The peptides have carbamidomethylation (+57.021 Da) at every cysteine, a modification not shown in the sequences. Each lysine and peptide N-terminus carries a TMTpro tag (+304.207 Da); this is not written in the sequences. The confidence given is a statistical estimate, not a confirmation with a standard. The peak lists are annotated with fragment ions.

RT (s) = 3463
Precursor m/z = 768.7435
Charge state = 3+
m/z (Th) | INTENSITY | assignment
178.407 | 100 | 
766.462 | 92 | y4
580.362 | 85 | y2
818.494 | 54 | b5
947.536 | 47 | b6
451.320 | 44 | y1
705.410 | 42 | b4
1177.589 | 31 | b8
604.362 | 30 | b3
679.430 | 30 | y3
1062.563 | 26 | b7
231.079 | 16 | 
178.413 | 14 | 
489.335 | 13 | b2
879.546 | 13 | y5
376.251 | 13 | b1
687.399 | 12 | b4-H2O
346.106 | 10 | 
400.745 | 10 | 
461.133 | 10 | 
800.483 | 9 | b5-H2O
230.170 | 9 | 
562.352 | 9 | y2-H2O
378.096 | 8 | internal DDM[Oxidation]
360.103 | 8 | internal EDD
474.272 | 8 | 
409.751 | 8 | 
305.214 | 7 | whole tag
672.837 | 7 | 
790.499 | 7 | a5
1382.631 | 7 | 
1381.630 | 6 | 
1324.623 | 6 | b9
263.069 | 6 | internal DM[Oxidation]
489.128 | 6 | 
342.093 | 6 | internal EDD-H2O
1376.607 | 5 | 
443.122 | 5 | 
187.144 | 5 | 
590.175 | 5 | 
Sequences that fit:
#1 ALDTLEDDM[Oxidation]TISVEK	99%
Mods: oxidation on M9 | Precursor error: +1.0 ppm | Share of listed intensity explained: 72% | Cleavages seen: 14 of 14 | From protein: Squalene synthase (FDFT1, P37268) | Position in protein: 78-92 | Protein's organism: Homo sapiens | Precursor neutral mass: 2303.209 Da

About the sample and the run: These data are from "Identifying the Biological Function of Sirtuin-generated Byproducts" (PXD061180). The sample was obtained from Homo sapiens. Protein digestion was performed with trypsin. For these measurements the instrument was Orbitrap Fusion Lumos and fragmentation was done by HCD.